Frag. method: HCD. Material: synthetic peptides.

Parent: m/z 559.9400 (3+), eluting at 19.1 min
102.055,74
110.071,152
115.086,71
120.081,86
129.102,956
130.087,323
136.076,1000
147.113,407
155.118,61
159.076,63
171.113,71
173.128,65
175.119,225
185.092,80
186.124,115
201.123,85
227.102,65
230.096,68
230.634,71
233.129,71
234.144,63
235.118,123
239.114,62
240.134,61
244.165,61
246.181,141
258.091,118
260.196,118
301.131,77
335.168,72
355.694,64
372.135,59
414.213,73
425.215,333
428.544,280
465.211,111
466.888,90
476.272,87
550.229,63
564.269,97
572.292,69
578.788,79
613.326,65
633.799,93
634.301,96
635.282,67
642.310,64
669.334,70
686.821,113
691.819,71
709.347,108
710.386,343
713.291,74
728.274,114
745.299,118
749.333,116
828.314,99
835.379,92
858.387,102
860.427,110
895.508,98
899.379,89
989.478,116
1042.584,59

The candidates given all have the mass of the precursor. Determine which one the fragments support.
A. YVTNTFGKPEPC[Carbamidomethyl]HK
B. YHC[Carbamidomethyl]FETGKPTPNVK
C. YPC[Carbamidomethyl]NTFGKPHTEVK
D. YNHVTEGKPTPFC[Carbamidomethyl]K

Chosen: C (YPC[Carbamidomethyl]NTFGKPHTEVK). In terms of matched b and y ions, the counts are 1 for A, 3 for B, 9 for C and 2 for D.

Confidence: near certain
Annotation: immonium E 102.055; immonium H 110.071; immonium F 120.081; y1-H2O 129.102; y1-NH3 130.087; immonium Y 136.076; y1 147.113; a2 233.129; y2 246.181; y6^2+ 355.694; int(PC[Carbamidomethyl]N) 372.135; int(PHTE) 465.211; y4 476.272; y5 613.326; y12^2+ 709.347; y6 710.386; y8 895.508; y9 1042.584